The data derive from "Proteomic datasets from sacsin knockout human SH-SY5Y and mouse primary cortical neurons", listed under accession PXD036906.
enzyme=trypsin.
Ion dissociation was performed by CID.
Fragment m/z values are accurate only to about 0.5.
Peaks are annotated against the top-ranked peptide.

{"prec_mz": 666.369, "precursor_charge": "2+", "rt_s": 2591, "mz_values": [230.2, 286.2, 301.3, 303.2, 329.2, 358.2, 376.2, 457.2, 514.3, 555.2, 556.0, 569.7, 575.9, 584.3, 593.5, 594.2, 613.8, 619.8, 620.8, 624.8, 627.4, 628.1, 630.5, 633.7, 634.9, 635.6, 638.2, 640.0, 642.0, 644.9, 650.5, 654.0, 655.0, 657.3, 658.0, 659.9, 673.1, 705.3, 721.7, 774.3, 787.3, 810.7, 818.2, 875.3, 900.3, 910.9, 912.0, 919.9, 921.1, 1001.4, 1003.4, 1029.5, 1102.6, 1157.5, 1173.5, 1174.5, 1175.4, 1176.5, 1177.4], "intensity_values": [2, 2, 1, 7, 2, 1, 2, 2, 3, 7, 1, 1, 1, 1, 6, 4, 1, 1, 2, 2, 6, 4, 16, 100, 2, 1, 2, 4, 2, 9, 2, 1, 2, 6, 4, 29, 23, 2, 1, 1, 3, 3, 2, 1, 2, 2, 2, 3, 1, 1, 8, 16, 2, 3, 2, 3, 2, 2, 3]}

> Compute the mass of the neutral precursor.
Evaluating 2 × (m/z − 1.00728) gives 1330.723 Da.

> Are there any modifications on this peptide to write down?
Yes, the following: a TMT 6/10/11-plex tag on the N-terminus and carbamidomethylation on C5.

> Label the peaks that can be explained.
303.2	y2
329.2	b1
514.3	b3
627.4	b4
657.3	parent-18(2+)
705.3	y5
787.3	b5
900.3	b6
1003.4	y8
1029.5	b7
1157.5	b8

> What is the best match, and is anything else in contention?
(tmt)-VGQIC(cam)LEQR - firm

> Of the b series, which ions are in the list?
b1, b3, b4, b5, b6, b7 and b8.

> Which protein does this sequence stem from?
RasGEF domain family, member 1A (Rasgef1a, A0A0N4SVR5), residues 98 to 106.

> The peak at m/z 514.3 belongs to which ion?
m/z 514.3 is assigned as b3, that is, the first 3 residues (VGQ), charge 1+.